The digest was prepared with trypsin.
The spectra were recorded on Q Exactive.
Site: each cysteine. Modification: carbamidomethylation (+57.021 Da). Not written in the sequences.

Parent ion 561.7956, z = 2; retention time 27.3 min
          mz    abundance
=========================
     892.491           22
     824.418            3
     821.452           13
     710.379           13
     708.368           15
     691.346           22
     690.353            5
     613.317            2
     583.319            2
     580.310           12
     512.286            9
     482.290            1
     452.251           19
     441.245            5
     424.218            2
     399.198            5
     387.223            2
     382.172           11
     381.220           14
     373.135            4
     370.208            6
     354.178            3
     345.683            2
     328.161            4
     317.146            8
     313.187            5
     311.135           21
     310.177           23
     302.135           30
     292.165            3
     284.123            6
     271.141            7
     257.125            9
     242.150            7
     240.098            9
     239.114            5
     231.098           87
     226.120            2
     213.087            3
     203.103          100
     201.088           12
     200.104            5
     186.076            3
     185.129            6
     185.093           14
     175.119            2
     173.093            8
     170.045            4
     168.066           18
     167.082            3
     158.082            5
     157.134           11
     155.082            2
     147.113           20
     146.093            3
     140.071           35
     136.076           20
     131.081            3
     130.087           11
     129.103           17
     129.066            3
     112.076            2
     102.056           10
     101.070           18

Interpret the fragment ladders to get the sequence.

Neutral precursor mass: 1121.577 Da, from m/z 561.7956 at charge 2+.

y-ion series, C-terminus onward, starting at 19.018 (water plus a proton):
y1 147.113: +128.095 = K
y2 310.177: +163.064 = Y
y4 452.251: +142.074 = tentatively A + A
y5 580.310: +128.059 = Q
y6 708.368: +128.058 = Q
y7 821.452: +113.084 = L/I
y8 892.491: +71.039 = A
Remaining mass between the last y ion and MH+: 230.09 = a gap, perhaps E + T, or M + V

The b-ion series, read from the N-terminus, with a start of 1.007 (one proton):
b2 231.098: +230.091 = a gap, perhaps E + T, or M + V
b3 302.135: +71.037 = A

Together the steps give <gap 230.091>ALQQ<gap 142.074>YK, with each open stretch written as its mass. Each L may be isoleucine.

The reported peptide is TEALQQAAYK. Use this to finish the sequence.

The gap of 230.091 is TE, calculated 230.090.
The gap of 142.074 is AA, calculated 142.074.
Total: 1121.572 Da calculated, 1121.577 Da from the precursor.

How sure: high, 99%
Marked peaks: Q immonium 101.070; E immonium 102.056; y1-H2O 129.103; y1-NH3 130.087; Y immonium 136.076; y1 147.113; int(AL-CO) 157.134; int(EA-CO) 173.093; int(AL) 185.129; int(QA) 200.104; int(EA) 201.088; a2 203.103; b2-H2O 213.087; b2 231.098; int(LQ) 242.150; int(QQ) 257.125; int(QAA) 271.141; b3-H2O 284.123; y2-H2O 292.165; b3 302.135; y2 310.177; int(ALQ) 313.187; int(QQA) 328.161; int(LQQ) 370.208; int(QQAA) 399.198; int(ALQQ) 441.245; y4 452.251; y5 580.310; y6-NH3 691.346; y6 708.368; y7 821.452; y8 892.491